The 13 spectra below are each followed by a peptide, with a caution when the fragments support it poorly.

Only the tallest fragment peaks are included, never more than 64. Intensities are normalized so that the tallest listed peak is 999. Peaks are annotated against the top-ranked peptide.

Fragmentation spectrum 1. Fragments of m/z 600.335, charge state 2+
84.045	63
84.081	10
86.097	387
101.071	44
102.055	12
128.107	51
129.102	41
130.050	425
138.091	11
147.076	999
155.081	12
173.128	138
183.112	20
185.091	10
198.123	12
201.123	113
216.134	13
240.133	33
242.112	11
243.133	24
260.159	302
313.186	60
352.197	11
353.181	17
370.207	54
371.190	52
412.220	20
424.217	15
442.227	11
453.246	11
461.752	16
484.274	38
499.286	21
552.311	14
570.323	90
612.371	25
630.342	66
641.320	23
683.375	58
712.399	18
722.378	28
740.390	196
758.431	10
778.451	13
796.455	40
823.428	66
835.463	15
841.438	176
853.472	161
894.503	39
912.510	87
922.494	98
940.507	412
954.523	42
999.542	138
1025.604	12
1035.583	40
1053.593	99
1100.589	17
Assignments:
147.076  y1
130.050  y1-NH3
940.507  b10
86.097  Imm-L/I
260.159  y2
841.438  b9
999.542  y10
173.128  a2
201.123  b2
1053.593  b11
922.494  b10-H2O
570.323  b6
912.510  a10
630.342  y6
823.428  b9-H2O
84.045  Imm-Q-NH3
313.186  int PSK
370.207  int GPSK
371.190  int PSSV
101.071  Imm-Q
1035.583  b11-H2O
484.274  int PSSVI
240.133  b3-H2O
243.133  y2-NH3
412.220  b9-H2O 2+
183.112  b2-H2O
1100.589  y11
461.752  b10-H2O 2+
424.217  b5-H2O
552.311  b6-H2O
216.134  int SK
155.081  int GP
198.123  int SK-H2O
442.227  b5
242.112  int GPS
185.091  int PS
84.081  Imm-K-NH3
758.431  y7
Top hit: VTGPSKPSSVIQ
Chance of being right: 99%

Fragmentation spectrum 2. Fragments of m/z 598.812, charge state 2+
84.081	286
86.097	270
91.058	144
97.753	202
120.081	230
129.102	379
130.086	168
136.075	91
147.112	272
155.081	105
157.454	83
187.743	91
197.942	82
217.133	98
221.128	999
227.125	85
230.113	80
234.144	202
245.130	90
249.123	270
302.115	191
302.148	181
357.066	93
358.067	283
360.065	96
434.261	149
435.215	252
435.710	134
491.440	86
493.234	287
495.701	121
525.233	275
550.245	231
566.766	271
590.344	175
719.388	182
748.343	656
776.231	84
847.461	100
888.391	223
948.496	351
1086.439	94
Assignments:
221.128  a2
129.102  y1-H2O
948.496  y9
84.081  Imm-K-NH3
147.112  y1
249.123  b2
120.081  Imm-F
234.144  y2
719.388  y7
590.344  y6
130.086  y1-NH3
434.261  y4
847.461  y8
Top hit: TFTQEGVTVSK
Chance of being right: 99%

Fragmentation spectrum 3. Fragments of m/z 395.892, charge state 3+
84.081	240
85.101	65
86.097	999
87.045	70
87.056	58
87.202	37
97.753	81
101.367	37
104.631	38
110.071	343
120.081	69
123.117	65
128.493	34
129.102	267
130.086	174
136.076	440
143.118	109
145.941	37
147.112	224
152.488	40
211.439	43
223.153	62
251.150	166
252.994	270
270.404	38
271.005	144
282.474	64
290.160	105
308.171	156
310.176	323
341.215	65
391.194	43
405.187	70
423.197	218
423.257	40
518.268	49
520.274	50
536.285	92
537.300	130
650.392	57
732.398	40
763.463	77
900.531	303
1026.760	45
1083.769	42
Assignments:
86.097  Imm-L/I
136.076  Imm-Y
110.071  Imm-H
310.176  y2
900.531  y7
129.102  y1-H2O
84.081  Imm-K-NH3
147.112  y1
423.197  b4
130.086  y1-NH3
251.150  int IH
308.171  int GIH
537.300  y4
536.285  b5
763.463  y6
405.187  b4-H2O
341.215  int IIN
223.153  int IH-CO
87.056  Imm-N
650.392  y5
520.274  b9 2+
518.268  b5-H2O
391.194  int NLY
423.257  y3
Top hit: N[+0.9840]GIHIINLYK
Chance of being right: 98%

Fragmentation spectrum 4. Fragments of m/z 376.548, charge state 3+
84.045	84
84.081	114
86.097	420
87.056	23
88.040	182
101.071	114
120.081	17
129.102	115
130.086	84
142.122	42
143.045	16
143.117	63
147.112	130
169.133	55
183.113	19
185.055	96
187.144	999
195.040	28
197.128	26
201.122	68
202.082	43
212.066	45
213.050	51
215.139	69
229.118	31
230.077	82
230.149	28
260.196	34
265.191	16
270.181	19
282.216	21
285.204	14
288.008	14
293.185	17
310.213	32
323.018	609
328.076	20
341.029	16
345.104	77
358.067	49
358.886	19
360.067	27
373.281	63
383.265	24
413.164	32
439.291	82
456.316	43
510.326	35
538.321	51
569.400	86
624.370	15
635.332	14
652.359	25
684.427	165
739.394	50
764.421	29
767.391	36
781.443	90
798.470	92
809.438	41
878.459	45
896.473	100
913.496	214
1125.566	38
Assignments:
86.097  Imm-L/I
147.112  y1
129.102  y1-H2O
84.081  Imm-K-NH3
101.071  Imm-Q
798.470  y7
781.443  y7-NH3
130.086  y1-NH3
84.045  Imm-E-H2O
201.122  a2
739.394  b7
260.196  y2
229.118  b2
Top hit: Q[+0.9840]VTIPQAEIK
Chance of being right: 40%

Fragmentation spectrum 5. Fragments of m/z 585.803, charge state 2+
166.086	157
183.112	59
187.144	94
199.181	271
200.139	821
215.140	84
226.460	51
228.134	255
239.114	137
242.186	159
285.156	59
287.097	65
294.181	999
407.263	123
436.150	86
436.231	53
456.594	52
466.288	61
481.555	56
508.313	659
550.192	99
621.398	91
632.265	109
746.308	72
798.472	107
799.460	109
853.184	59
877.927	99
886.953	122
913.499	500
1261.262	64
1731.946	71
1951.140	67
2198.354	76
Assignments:
294.181  y2
200.139  a2
508.313  y4
228.134  b2
242.186  int IK
166.086  y1
407.263  y3
187.144  int LT-CO
621.398  y5
215.140  int LT
285.156  b3
Top hit: NIGC[+45.9877]NLTIKF with an M+2 precursor
Chance of being right: 80%

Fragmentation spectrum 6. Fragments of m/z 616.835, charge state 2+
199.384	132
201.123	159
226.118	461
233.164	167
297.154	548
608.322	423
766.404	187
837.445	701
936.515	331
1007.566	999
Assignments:
1007.566  y9
837.445  y7
297.154  b3
226.118  b2
608.322  parent-NH3 2+
936.515  y8
766.404  y6
Top hit: PQAVAFTEITR
Chance of being right: 90%

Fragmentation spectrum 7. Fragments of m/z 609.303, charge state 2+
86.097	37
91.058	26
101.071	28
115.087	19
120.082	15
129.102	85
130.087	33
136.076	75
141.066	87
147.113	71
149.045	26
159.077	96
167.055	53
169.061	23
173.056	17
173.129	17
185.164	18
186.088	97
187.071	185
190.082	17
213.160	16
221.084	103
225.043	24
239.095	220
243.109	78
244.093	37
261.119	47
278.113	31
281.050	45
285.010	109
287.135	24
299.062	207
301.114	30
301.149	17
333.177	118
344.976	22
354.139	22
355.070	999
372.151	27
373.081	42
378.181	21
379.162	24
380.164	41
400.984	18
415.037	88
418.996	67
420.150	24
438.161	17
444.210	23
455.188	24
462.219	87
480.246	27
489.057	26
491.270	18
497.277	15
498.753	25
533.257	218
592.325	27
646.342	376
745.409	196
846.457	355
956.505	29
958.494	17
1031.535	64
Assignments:
646.342  y6
846.457  y8
533.257  y5
745.409  y7
187.071  b2
333.177  y3
159.077  a2
462.219  y4
129.102  y1-H2O
147.113  y1
1031.535  y10
86.097  Imm-L/I
244.093  b3
130.087  y1-NH3
301.114  int N[+0.9840]GQ
956.505  y9-H2O
101.071  Imm-Q
372.151  b4
455.188  b5-H2O
287.135  int GQT
444.210  y4-H2O
169.061  b2-H2O
354.139  b4-H2O
Top hit: AN[+0.9840]GQTVLAEGEK
Chance of being right: 98%

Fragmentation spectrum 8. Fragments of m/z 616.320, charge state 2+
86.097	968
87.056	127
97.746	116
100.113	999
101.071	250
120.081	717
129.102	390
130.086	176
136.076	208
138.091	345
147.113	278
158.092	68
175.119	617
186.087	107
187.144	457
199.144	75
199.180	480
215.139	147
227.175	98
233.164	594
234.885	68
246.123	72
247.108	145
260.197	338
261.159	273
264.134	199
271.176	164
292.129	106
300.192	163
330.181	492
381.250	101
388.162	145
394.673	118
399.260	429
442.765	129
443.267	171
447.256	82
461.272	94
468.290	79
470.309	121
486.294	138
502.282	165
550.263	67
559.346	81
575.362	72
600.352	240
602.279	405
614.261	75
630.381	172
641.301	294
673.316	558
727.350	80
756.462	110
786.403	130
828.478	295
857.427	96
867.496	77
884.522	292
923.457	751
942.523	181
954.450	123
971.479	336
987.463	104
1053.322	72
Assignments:
86.097  Imm-L/I
120.081  Imm-F
233.164  a2
673.316  y7
602.279  y6
129.102  y1-H2O
971.479  y10
147.113  y1
261.159  b2
130.086  y1-NH3
786.403  y8
87.056  Imm-N
954.450  y10-NH3
Top hit: FLNALAGPN[+0.9840]GEK
Chance of being right: 85%

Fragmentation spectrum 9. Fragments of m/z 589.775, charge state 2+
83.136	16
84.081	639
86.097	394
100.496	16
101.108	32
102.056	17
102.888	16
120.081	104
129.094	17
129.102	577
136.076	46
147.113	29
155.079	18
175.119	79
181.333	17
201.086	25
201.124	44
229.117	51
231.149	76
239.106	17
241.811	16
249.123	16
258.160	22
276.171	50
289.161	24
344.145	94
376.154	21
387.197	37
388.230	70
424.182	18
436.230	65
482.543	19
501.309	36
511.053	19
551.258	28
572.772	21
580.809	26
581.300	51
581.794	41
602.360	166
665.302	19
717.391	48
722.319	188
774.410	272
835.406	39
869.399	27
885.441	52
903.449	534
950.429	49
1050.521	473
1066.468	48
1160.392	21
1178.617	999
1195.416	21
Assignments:
86.097  Imm-L/I
722.319  y6
120.081  Imm-F
344.145  b3
175.119  y1
436.230  y3
229.117  b2
950.429  y8
201.124  a2
835.406  y7
551.258  y4
665.302  y5
Top hit: IDDLGNN[+0.9840]NFR
Chance of being right: 90%

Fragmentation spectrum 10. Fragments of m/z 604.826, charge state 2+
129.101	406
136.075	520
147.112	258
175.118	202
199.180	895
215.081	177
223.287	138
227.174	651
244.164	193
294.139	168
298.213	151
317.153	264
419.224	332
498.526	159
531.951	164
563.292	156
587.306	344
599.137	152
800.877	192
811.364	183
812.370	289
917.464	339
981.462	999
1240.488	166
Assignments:
981.462  y8
199.180  a2
227.174  b2
136.075  Imm-Y
129.101  y1-H2O
917.464  y8-CH4SO
812.370  y6 13C
147.112  y1
244.164  y2
811.364  y6
298.213  b3
Top hit: ILAVM[+15.9949]QEYPK with an M+1 precursor
Chance of being right: 99%

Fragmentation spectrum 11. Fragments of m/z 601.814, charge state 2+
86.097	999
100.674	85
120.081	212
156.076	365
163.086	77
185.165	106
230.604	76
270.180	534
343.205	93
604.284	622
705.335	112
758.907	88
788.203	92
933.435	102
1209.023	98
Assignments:
86.097  Imm-L/I
604.284  y5
270.180  b3
156.076  y1
120.081  Imm-F
705.335  y6
933.435  y8
Top hit: VGLVETPFGFH
Chance of being right: 85%

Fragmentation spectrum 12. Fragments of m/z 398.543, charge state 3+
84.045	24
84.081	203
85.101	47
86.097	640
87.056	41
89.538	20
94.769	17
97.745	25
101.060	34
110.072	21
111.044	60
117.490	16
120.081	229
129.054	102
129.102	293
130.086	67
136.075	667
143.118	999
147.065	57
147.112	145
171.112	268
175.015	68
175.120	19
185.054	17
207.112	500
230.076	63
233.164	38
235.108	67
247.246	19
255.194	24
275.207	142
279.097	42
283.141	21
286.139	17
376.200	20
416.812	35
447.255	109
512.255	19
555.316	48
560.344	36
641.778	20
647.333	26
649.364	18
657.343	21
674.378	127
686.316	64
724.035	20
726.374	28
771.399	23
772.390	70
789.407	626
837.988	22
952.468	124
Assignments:
143.118  a2
136.075  Imm-Y
86.097  Imm-L/I
789.407  y7
207.112  int AY-CO
129.102  y1-H2O
171.112  b2
84.081  Imm-K-NH3
147.112  y1
275.207  y2
674.378  y6
952.468  y8
447.255  y4
130.086  y1-NH3
235.108  int AY
230.076  int N[+0.9840]N
279.097  int YN[+0.9840]
87.056  Imm-N
560.344  y5
771.399  y7-H2O
512.255  y9 2+
286.139  int IGD
Top hit: GLAYN[+0.9840]NIGDKK
Chance of being right: 98%

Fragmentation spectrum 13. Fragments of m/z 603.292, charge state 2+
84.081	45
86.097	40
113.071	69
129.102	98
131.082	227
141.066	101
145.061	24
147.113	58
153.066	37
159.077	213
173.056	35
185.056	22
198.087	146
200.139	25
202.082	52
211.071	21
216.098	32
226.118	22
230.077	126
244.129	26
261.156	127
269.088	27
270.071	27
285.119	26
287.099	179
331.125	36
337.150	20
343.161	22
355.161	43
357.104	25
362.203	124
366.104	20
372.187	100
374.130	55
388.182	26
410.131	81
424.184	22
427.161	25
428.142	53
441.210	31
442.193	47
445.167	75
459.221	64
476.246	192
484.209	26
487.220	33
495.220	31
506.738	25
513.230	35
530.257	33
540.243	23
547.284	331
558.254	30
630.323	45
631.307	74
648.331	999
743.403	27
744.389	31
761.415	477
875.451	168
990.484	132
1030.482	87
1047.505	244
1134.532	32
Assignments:
648.331  y6
761.415  y7
547.284  y5
1047.505  y10
131.082  a2
159.077  b2
476.246  y4
287.099  int GN[+0.9840]N
875.451  y8
198.087  b3-H2O
990.484  y9
261.156  y2
230.077  int N[+0.9840]N
362.203  y3
141.066  b2-H2O
129.102  y1-H2O
1030.482  y10-NH3
445.167  b5
631.307  y6-NH3
459.221  y4-NH3
147.113  y1
374.130  int SGN[+0.9840]N
428.142  b5-NH3
202.082  int N[+0.9840]N-CO
84.081  Imm-K-NH3
630.323  y6-H2O
86.097  Imm-L/I
331.125  b4
173.056  int GN[+0.9840]
530.257  y5-NH3
216.098  b3
1134.532  y11
744.389  y7-NH3
558.254  b6
743.403  y7-H2O
388.182  int TANT
244.129  y2-NH3
427.161  b5-H2O
145.061  int SG
540.243  b6-H2O
343.161  int N[+0.9840]NI
Top hit: ASGN[+0.9840]NITANTNK
Chance of being right: 98%

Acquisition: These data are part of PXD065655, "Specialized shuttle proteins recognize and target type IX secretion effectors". The sample under study is from Flavobacterium johnsoniae. Cleaved with trypsin. The measurements were made on Q Exactive Plus. The software merged each recognised isotope cluster into one peak at charge 1.